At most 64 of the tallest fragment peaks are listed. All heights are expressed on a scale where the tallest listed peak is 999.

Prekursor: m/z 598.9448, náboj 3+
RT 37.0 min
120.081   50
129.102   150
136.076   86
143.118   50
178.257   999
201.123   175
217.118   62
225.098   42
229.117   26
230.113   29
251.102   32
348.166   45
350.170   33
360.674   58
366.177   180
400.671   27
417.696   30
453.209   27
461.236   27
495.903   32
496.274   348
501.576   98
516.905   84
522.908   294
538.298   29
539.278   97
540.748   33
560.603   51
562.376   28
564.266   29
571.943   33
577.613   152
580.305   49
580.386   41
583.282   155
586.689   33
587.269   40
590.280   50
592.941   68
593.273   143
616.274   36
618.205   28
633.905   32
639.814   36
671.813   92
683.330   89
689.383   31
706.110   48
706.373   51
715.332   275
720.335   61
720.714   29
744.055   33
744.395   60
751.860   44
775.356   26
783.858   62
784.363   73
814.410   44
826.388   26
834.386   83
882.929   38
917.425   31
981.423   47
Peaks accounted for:
522.908,y13+++
715.332,b6
366.177,b3
201.123,a2
583.282,y5
577.613,parent-CH4SO+++
593.273,parent-NH3+++
671.813,y11++
136.076,immonium Y
834.386,y7
784.363,y13++ iso1
592.941,parent-H2O+++
783.858,y13++
720.335,y6
360.674,y6++
560.603,y14+++
590.280,y10++
981.423,y8
348.166,b3-H2O
751.860,y13-CH4SO++
814.410,b7
616.274,b5
639.814,y11-CH4SO++
350.170,int(SYV)
540.748,y9++
917.425,y8-CH4SO
417.696,y7++
453.209,b4
775.356,y13-NH3++
229.117,b2
Peptide call: DLHSYVVM(ox)NHGRSYT
ID confidence: 99%
Modifications: oxidation on M8
Chemical formula: C77H115N23O25S
Calculated mass: 1793.8155 Da
Precursor mass error: -1.6 ppm
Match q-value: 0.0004
Taxon: Homo sapiens
Measured neutral mass: 1793.813 Da
Order not shown by the fragments: G11-T15

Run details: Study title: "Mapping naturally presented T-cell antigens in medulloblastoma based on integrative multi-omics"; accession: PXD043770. Sample origin: Homo sapiens. Recorded for this sample: material: brain tumor tissue; clinical group: medulloblastoma; extract: HLA class II immunoprecipitation (Tü39 and L243). The analysis was done without digesting the sample with a protease. Which instrument and fragmentation? Orbitrap Fusion Lumos and HCD.